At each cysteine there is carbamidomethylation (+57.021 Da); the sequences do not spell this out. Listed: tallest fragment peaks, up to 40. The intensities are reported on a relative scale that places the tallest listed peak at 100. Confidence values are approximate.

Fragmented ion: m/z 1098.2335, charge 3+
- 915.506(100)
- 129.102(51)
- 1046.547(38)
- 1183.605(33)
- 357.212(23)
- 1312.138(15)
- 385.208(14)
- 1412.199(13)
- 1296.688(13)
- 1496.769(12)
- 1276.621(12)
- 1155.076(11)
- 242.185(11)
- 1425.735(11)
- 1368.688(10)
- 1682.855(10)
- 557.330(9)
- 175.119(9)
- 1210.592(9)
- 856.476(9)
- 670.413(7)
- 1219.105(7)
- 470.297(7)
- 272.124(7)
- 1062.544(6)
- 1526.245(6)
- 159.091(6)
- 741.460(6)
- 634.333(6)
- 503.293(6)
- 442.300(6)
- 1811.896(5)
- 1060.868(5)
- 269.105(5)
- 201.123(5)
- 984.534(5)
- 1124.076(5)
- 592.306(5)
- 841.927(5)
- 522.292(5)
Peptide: IKDISLADQGQAQLEWAELHMPALMSIQR
Match probability: 0.99
Modified residues: none
Elemental formula: C144H234N40O44S2
Error: +1.3 ppm
Share of listed intensity explained: 82%
Backbone bonds with an ion: 20 of 28
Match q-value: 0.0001
Measured neutral mass: 3291.679 Da
Peaks accounted for: y(8) at 915.506, y(9) at 1046.547, y(10) at 1183.605, b(3) at 357.212, y(23)^2+ at 1312.138, y(25)^2+ at 1412.199, y(11) at 1296.688, y(13) at 1496.769, y(22)^2+ at 1276.621, y(20)^2+ at 1155.076, b(2) at 242.185, y(12) at 1425.735, y(14) at 1682.855, b(5) at 557.330, y(1) at 175.119, y(21)-NH3^2+ at 1210.592, b(8) at 856.476, b(6) at 670.413, y(21)^2+ at 1219.105, b(4) at 470.297, y(18)^2+ at 1062.544, y(27)^2+ at 1526.245, immonium W at 159.091, y(5) at 634.333, y(4) at 503.293, a(4) at 442.300, y(15) at 1811.896, int(HM) at 269.105, int(IS) at 201.123, b(9) at 984.534, b(20)^2+ at 1124.076, y(10)^2+ at 592.306, y(14)^2+ at 841.927

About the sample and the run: Proteins were cut into peptides with trypsin. The instrument in this experiment was Orbitrap Exploris 480; ions were fragmented by HCD.